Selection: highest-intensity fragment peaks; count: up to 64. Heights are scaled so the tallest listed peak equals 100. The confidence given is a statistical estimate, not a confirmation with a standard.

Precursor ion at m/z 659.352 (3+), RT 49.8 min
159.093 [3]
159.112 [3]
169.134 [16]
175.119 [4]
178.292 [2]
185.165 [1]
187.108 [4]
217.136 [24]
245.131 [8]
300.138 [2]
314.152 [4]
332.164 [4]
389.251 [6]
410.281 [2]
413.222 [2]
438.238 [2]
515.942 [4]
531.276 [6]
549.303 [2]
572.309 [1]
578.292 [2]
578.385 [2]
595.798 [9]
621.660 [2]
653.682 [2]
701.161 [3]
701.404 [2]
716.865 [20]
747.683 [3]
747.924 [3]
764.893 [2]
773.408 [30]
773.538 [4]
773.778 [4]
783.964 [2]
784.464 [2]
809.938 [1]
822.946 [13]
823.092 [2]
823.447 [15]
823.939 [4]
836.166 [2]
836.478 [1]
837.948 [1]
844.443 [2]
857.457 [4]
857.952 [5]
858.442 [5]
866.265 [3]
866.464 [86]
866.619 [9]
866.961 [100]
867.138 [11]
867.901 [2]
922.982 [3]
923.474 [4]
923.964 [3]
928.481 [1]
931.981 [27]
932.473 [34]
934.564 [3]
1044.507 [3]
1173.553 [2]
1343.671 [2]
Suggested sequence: IMSVIK[GG]EWGTGRDTLR
Chance of being right: 99%
Mods: a diglycine remnant of ubiquitin on K6 | Theoretical neutral mass: 1975.0309 Da | Backbone bonds with an ion: 10 of 15 | Protein match: Sarcoplasmic/endoplasmic reticulum calcium ATPase 1 (Atp2a1, Q8R429) | Species: Mus musculus | Precursor neutral mass: 1975.034 Da | Order taken from the database: G9-D13, T14-L15
Ion assignments:
* 175.119 = y1
* 389.251 = y3
* 438.238 = y8++
* 531.276 = y9++
* 595.798 = y10++
* 716.865 = y11++
* 773.408 = y12++
* 822.946 = y13++
* 866.464 = y14++
* 931.981 = y15++
* 621.660 = y15+++
* 245.131 = b2
* 332.164 = b3
* 857.457 = y8-H2O
* 858.442 = y8-NH3
* 1173.553 = y10-NH3
* 764.893 = y12-NH3++
* 857.952 = y14-NH3++
* 922.982 = y15-H2O++
* 923.474 = y15-NH3++
* 314.152 = b3-H2O
* 413.222 = b4-H2O
* 217.136 = a2
* 653.682 = precursor-NH3+++
* 159.112 = internal-SV-CO
* 187.108 = internal-SV
* 159.093 = Imm-W
* 823.447 = y13++ M+1
* 866.961 = y14++ M+1

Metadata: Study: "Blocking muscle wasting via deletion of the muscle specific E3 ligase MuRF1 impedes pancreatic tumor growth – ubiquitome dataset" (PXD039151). Origin (species): Mus musculus. Experimental condition: material: tibialis anterior muscle (pooled); extract: diGly (K-ε-GG) ubiquitin remnant peptide enrichment. The protein sample was treated with trypsin for digestion. Instrument: Orbitrap Fusion Lumos, HCD.